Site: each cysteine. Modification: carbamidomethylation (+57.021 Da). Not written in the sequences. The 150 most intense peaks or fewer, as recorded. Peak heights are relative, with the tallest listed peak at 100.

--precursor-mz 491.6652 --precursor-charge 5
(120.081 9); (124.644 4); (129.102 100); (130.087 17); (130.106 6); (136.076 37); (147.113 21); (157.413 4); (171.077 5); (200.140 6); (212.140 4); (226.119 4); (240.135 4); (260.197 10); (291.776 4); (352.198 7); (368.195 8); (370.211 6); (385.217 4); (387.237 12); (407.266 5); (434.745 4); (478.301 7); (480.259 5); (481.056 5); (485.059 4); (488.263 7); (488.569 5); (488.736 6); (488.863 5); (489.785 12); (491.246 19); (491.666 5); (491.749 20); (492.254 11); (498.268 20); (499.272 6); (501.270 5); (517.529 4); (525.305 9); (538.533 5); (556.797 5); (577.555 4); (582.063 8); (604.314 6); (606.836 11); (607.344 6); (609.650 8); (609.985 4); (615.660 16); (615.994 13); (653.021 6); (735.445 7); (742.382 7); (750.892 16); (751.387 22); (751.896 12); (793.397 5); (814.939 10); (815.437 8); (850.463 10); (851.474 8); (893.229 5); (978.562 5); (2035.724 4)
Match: [Acetyl]-AKQQINTKSSNYAKDKEAFLK, probability 99%
Mods: acetylation on the N-terminus; Chemical formula: C108H176N30O35; Theoretical neutral mass: 2453.2914 Da; Explained intensity: 60%; From protein: AT-rich interactive domain-containing protein 2 isoform X1 (LOC113499900, A0A7E5W7T4); Protein positions: 2-22; Order taken from the database: A1-Q3, I5-T7, S9-N11, K16-E17
Labelled peaks: 120.081 -> imm. F, 129.102 -> y1-H2O, 130.087 -> y1-NH3, 130.106 -> y1-H2O+i, 136.076 -> imm. Y, 147.113 -> y1, 200.140 -> internal-AK, 260.197 -> y2, 352.198 -> b3-H2O, 370.211 -> b3, 407.266 -> y3, 478.301 -> y4, 480.259 -> b4-H2O, 488.263 -> precursor-NH3^5, 489.785 -> y8^2, 491.666 -> precursor^5, 498.268 -> b4, 499.272 -> b4+i, 501.270 -> internal-KDKE, 525.305 -> y9^2, 606.836 -> y10^2, 607.344 -> y10^2+i, 653.021 -> y17^3, 735.445 -> y6, 742.382 -> y13-NH3^2, 750.892 -> y13^2, 814.939 -> y14^2, 815.437 -> y14^2+i, 850.463 -> y7, 978.562 -> y8

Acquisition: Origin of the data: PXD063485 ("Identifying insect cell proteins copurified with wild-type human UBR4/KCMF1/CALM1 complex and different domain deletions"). Organism of origin: Trichoplusia ni. Sample conditions: strain: High Five cells; material: purified recombinant human UBR4/KCMF1/CALM1 complex with copurified insect proteins; extract: HisTrap affinity and size-exclusion purification. The digestion used Asp-N. Measured on Orbitrap Exploris 480 (HCD).